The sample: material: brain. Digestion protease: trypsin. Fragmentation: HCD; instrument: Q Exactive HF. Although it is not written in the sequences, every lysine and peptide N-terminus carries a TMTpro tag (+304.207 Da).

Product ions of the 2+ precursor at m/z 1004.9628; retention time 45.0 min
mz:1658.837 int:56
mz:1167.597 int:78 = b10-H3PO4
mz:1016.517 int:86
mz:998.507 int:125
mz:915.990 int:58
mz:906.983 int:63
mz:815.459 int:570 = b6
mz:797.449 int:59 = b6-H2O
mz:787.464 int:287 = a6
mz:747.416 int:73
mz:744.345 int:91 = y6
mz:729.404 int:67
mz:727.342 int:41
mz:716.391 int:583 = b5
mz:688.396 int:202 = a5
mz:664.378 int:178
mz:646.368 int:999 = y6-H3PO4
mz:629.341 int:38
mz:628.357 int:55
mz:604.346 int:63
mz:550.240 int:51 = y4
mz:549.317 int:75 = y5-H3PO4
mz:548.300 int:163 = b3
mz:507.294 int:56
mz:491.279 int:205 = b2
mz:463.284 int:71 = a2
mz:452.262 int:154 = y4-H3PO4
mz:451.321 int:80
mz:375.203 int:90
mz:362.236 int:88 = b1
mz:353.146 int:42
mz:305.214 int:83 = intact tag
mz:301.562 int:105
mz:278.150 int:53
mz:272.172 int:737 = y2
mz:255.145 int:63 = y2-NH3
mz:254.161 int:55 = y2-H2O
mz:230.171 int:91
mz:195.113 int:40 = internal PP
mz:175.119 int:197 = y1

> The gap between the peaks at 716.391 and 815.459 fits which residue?
Subtraction gives 99.068, which matches the residue mass of valine (V) (99.068).

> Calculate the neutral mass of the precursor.
2007.911 Da, where the mass equals 2 times (m/z − 1.00728).

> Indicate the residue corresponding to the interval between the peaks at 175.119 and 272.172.
Here the gap is 97.053, a match for proline (P) with its residue mass of 97.053.

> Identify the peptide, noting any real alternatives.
{"GEGPAVPGDT[Phospho]PPPT[Phospho]PR": 0.99}